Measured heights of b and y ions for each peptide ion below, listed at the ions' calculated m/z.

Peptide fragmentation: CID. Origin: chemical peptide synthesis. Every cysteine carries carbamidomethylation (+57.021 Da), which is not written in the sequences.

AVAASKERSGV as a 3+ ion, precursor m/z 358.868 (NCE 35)
171.113 = 7 <b2> / 417.227 = 3 <y8^2+> / 452.746 = 100 <y9^2+> / 502.280 = 2 <y10^2+>

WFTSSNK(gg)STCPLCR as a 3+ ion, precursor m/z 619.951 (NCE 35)
273.147 = 6 <y4^2+> / 334.155 = 20 <b2> / 335.150 = 8 <y2> / 353.162 = 9 <y5^2+> / 403.686 = 7 <y6^2+> /
435.203 = 8 <b3> / 447.202 = 4 <y7^2+> / 448.234 = 4 <y3> / 483.227 = 4 <b7^2+> / 522.235 = 3 <b4> /
526.743 = 2 <b8^2+> / 545.286 = 62 <y4> / 568.271 = 19 <y8^2+> / 577.267 = 5 <b9^2+> / 625.292 = 2 <y9^2+> /
657.283 = 7 <b10^2+> / 668.808 = 11 <y10^2+> / 705.317 = 28 <y5> / 712.324 = 27 <y11^2+> / 723.310 = 3 <b6> /
762.848 = 100 <y12^2+> / 806.365 = 12 <y6> / 836.383 = 20 <y13^2+> / 842.366 = 3 <b13^2+> / 893.397 = 7 <y7> /
965.448 = 3 <b7> / 1052.480 = 1 <b8> / 1153.527 = 1 <b9>

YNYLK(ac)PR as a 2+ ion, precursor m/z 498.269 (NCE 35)
175.119 = 3 <y1> / 272.172 = 59 <y2> / 278.114 = 54 <b2> / 359.716 = 12 <y5^2+> / 416.737 = 5 <y6^2+> /
441.177 = 41 <b3> / 442.277 = 80 <y3> / 554.261 = 14 <b4> / 555.361 = 84 <y4> / 718.425 = 100 <y5> /
724.366 = 33 <b5> / 832.468 = 6 <y6>

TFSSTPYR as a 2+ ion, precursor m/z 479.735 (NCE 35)
249.123 = 40 <b2> / 336.155 = 5 <b3> / 338.182 = 5 <y2> / 423.187 = 3 <b4> / 429.211 = 2 <y7^2+> /
435.235 = 17 <y3> / 524.235 = 4 <b5> / 536.283 = 7 <y4> / 623.315 = 10 <y5> / 710.347 = 100 <y6>

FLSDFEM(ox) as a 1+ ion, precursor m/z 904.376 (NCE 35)
295.096 = 15 <y2> / 348.192 = 1 <b3> / 442.164 = 34 <y3> / 463.219 = 12 <b4> / 557.191 = 14 <y4> /
610.287 = 39 <b5> / 644.223 = 69 <y5> / 739.330 = 100 <b6> / 757.307 = 6 <y6>

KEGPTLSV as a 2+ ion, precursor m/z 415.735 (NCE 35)
118.086 = 2 <y1> / 205.118 = 59 <y2> / 206.613 = 4 <b4^2+> / 258.145 = 6 <b2> / 315.166 = 4 <b3> /
318.202 = 8 <y3> / 357.195 = 21 <b7^2+> / 513.267 = 14 <b5> / 516.303 = 5 <y5> / 573.324 = 19 <y6> /
626.351 = 100 <b6> / 713.383 = 76 <b7>

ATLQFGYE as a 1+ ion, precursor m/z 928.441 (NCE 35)
311.124 = 3 <y2> / 368.145 = 3 <y3> / 414.235 = 6 <b4> / 515.214 = 21 <y4> / 561.303 = 20 <b5> /
618.325 = 14 <b6> / 643.272 = 17 <y5> / 756.356 = 16 <y6> / 781.388 = 100 <b7> / 857.404 = 5 <y7>

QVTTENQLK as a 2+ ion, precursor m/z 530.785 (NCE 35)
228.134 = 11 <b2> / 260.197 = 13 <y2> / 316.174 = 1 <y5^2+> / 329.182 = 3 <b3> / 366.698 = 8 <y6^2+> /
388.255 = 9 <y3> / 417.222 = 56 <y7^2+> / 430.230 = 5 <b4> / 466.756 = 16 <y8^2+> / 502.298 = 100 <y4> /
559.272 = 4 <b5> / 631.341 = 37 <y5> / 673.315 = 5 <b6> / 732.389 = 35 <y6> / 801.374 = 7 <b7> /
833.436 = 50 <y7> / 914.458 = 11 <b8> / 932.505 = 5 <y8>

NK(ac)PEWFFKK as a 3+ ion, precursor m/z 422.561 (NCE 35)
147.113 = 2 <y1> / 256.129 = 1 <b4^2+> / 275.208 = 2 <y2> / 285.156 = 27 <b2> / 349.169 = 3 <b5^2+> /
378.216 = 15 <y5^2+> / 382.208 = 1 <b3> / 442.737 = 2 <y6^2+> / 491.263 = 100 <y7^2+> / 496.237 = 1 <b7^2+> /
511.251 = 5 <b4> / 560.285 = 2 <b8^2+> / 569.345 = 5 <y4> / 576.316 = 7 <y8^2+> / 697.330 = 7 <b5> /
755.424 = 2 <y5>